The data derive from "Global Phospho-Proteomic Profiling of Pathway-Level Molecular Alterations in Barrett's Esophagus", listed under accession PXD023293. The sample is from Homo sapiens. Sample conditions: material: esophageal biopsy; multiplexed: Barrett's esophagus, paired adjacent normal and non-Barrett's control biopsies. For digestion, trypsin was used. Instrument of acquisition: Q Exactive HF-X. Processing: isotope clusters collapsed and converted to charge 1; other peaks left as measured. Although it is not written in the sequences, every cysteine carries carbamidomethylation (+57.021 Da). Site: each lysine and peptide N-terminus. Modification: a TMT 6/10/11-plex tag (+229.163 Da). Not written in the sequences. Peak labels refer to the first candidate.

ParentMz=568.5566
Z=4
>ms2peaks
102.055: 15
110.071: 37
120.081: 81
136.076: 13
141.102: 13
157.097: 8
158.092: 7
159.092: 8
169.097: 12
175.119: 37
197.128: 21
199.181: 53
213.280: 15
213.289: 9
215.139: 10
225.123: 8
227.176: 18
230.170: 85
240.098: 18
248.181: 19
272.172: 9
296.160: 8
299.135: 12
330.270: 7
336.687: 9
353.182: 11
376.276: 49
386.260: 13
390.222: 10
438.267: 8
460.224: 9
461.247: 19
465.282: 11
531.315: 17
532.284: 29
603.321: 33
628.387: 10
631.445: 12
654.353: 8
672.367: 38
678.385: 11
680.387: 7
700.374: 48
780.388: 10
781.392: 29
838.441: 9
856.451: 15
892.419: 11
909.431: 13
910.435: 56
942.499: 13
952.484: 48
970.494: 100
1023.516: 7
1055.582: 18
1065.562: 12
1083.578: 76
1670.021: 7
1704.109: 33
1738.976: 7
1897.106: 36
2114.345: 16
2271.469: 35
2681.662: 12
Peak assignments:
ion	m/z
immonium H	110.07
immonium F	120.08
int PA-CO	141.10
y1-NH3	158.09
int PA	169.10
y1	175.12
int II-CO	199.18
int II	227.18
cleaved tag	230.17
int PSN	299.14
b4 2+	336.69
b2	438.27
y5	461.25
y6	532.28
y7	603.32
b4-H2O	654.35
b4	672.37
y8	700.37
b6-H2O	838.44
b6	856.45
a7	942.50
b7-H2O	952.48
b7	970.49
a8	1055.58
b8-H2O	1065.56
b8	1083.58
Peptide candidates: {"AHFSPSNIILDFPAAGSAAR": "99%"}
Calculated monoisotopic mass: 2270.2011 Da
Mass error: -1.7 ppm
Explained intensity: 58%
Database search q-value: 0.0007
Source protein: Sulfhydryl oxidase 1 (QSOX1, O00391)
Location: 533-552
Species: Homo sapiens
Order taken from the database: A1-H2, F3-S4, P5-S6, I9-F12, G16-A19